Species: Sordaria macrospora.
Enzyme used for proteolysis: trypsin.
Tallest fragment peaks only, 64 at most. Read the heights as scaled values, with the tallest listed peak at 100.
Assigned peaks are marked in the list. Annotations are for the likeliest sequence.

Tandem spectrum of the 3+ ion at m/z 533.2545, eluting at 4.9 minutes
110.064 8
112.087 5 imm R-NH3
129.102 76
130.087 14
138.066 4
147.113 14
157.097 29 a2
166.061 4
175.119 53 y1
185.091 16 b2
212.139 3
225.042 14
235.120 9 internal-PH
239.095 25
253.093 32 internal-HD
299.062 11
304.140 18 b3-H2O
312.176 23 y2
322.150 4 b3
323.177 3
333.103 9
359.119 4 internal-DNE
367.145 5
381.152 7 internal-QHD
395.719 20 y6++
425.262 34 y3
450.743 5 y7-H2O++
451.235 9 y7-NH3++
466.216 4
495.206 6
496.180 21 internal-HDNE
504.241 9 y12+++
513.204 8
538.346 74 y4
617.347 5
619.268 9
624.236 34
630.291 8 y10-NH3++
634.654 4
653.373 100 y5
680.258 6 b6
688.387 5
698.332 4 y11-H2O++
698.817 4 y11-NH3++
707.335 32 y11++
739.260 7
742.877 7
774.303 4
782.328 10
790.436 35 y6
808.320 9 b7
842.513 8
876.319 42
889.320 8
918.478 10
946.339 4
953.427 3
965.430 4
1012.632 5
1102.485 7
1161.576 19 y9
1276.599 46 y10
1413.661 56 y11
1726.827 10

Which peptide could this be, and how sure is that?
1) SPHDNEQHDLLHR - very strong